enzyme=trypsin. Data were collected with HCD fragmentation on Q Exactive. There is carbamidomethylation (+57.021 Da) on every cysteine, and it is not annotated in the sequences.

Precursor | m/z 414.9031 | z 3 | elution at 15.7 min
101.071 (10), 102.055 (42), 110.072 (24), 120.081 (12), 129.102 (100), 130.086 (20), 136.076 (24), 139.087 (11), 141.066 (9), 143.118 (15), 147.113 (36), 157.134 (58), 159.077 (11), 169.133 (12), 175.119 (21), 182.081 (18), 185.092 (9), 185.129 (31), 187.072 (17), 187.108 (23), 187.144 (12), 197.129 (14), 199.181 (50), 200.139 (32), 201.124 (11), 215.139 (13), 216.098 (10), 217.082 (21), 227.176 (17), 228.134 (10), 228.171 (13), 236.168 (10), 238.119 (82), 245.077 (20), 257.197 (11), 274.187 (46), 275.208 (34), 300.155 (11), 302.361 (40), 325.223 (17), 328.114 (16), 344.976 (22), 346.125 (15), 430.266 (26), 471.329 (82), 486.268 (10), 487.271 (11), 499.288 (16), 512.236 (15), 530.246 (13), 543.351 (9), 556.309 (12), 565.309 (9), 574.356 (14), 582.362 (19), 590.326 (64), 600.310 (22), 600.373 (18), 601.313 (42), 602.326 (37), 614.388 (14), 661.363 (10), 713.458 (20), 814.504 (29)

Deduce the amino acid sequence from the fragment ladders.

Charge 3+ and m/z 414.9031 put the neutral mass of the precursor at 1241.687 Da.

For the y series, read from the C-terminus and start from water plus a proton (19.018):
y1 147.113: +128.095 = K
y2 275.208: +128.095 = K
y4 471.329: +196.121 = a gap, perhaps P + V
y5 600.373: +129.044 = E
y6 713.458: +113.085 = L/I
y7 814.504: +101.046 = T
MH+ - last y ion: 428.19 = an open gap

From the N-terminus, the b series, with one proton (1.007) as its origin:
b2 185.129: +184.122 = a gap, perhaps A + L/I
b3 300.155: +115.026 = maybe D
b5 530.246: +230.091 = a gap, perhaps E + T, or M + V

Across the two ladders, b 300.155 to the complement of y 814.504: 129.04 = E

Together the steps give [gap 184.122][gap 115.026]ETLE[gap 196.121]KK, with each open stretch written as its mass. I and L are not distinguished.

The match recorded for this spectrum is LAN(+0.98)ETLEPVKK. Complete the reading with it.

184.122 = LA (calculated 184.121)
115.026 = N(+0.98) (calculated 115.027)
196.121 = PV (calculated 196.121)
Total: 1241.687 Da calculated, 1241.687 Da from the precursor.

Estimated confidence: confident, 99%
Fragment assignments: 102.055: imm E | 129.102: y1-H2O | 130.086: y1-NH3 | 147.113: y1 | 157.134: a2 | 185.129: b2 | 236.168: y4^2 | 257.197: y2-H2O | 275.208: y2 | 300.155: b3 | 325.223: internal PVK | 328.114: internal N(+0.98)ET-H2O | 346.125: internal N(+0.98)ET | 471.329: y4 | 512.236: b5-H2O | 530.246: b5 | 556.309: y10-H2O^2 | 565.309: y10^2 | 582.362: y5-H2O | 600.373: y5 | 713.458: y6 | 814.504: y7